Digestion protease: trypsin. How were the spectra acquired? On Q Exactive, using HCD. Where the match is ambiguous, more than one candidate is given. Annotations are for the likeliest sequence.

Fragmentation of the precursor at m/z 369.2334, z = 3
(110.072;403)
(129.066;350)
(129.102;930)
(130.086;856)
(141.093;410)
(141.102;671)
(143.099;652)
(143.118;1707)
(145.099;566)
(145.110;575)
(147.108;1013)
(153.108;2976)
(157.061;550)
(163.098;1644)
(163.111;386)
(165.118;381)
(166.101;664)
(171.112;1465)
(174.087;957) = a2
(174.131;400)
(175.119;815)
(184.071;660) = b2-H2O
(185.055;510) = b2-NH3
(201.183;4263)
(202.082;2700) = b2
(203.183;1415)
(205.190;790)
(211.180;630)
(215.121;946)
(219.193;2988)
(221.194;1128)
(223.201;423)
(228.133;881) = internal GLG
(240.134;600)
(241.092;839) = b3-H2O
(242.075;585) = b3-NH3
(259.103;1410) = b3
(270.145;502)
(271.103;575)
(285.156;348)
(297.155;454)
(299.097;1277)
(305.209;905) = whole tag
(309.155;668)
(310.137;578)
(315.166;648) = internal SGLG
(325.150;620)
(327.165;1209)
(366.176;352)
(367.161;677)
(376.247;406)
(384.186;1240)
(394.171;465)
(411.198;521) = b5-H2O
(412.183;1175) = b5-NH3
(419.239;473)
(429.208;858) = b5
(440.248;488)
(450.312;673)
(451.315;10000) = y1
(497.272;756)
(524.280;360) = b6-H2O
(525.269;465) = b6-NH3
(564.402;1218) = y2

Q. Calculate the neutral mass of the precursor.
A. 1104.678 Da, where the mass equals 3 times (m/z − 1.00728).

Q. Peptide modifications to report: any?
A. Yes. To be listed: an iTRAQ 8-plex tag on K8.

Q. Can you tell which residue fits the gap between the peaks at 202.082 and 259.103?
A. Between the peaks lies a gap of 57.021, matching glycine (G), for which the residue mass is 57.021.

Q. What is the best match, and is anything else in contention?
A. NSGLGLLK[iTRAQ8plex]
Confidence: very high

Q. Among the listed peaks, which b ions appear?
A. b2, b3 and b5.